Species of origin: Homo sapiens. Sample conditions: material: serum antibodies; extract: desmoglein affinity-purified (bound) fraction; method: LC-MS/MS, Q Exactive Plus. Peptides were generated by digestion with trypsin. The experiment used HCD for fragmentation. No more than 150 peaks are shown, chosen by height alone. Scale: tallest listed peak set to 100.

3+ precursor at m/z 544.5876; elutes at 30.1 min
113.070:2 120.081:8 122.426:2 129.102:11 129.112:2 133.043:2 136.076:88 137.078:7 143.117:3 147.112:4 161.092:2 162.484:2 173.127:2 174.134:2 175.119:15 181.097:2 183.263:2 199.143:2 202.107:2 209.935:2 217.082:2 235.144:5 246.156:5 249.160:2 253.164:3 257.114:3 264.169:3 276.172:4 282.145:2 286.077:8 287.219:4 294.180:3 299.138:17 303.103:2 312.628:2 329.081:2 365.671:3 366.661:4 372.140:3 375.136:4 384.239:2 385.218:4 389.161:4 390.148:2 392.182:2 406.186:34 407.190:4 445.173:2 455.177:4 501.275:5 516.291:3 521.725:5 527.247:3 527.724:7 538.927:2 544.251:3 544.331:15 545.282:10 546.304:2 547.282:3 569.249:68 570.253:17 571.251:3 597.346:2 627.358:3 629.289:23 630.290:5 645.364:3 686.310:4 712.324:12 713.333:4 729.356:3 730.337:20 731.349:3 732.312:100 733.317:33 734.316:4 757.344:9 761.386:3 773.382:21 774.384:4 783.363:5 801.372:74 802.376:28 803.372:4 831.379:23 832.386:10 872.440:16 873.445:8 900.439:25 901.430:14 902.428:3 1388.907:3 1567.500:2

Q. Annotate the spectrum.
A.
m/z 129.112: immonium R
m/z 133.043: immonium C(cam)
m/z 136.076: immonium Y
m/z 137.078: immonium Y iso1
m/z 175.119: y1
m/z 217.082: DT internal
m/z 246.156: y2
m/z 365.671: b6²⁺
m/z 366.661: y5²⁺
m/z 389.161: y3-NH3
m/z 392.182: b7-H2O²⁺
m/z 406.186: y3
m/z 407.190: y3 iso1
m/z 569.249: y4
m/z 570.253: y4 iso1
m/z 571.251: y4 iso2
m/z 629.289: b5
m/z 630.290: b5 iso1
m/z 712.324: b6-H2O
m/z 713.333: b6-H2O iso1
m/z 730.337: b6
m/z 732.312: y5
m/z 733.317: y5 iso1
m/z 734.316: y5 iso2
m/z 773.382: a7
m/z 774.384: a7 iso1
m/z 783.363: b7-H2O
m/z 801.372: b7
m/z 802.376: b7 iso1
m/z 803.372: b7 iso2
m/z 831.379: y6
m/z 832.386: y6 iso1
m/z 872.440: a8
m/z 873.445: a8 iso1
m/z 900.439: b8

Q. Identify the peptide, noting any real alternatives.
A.
#1 [Acetyl]-LRSDDTAVYYC[Carbamidomethyl]AR, very high